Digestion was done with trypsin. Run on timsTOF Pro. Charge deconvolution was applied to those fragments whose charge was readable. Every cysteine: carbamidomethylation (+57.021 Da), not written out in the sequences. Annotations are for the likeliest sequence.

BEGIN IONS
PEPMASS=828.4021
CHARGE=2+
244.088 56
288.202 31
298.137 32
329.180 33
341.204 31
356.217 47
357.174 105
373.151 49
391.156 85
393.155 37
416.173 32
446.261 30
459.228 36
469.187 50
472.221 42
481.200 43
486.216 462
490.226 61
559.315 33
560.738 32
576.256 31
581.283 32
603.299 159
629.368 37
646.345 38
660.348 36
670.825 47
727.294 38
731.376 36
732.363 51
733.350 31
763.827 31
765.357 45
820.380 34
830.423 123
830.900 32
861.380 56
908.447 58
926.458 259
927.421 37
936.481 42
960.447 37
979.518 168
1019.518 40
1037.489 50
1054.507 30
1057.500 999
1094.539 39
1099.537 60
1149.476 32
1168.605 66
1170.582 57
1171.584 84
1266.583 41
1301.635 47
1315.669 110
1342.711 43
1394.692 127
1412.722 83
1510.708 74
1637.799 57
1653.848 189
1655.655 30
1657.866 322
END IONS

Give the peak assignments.
b2	244.09
a3	329.18
internal-LEI	356.22
b3	357.17
b4-17	469.19
b4	486.22
b5-18	581.28
y5	603.30
y7	861.38
y8	960.45
y9	1057.50
y10	1170.58
y12-18	1394.69

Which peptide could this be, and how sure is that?
NELEIPVEEHSFGR (prob. 0.99)

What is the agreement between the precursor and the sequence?
Against the calculated m/z of 828.4048, the error is -3.3 ppm.

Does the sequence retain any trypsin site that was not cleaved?
Zero.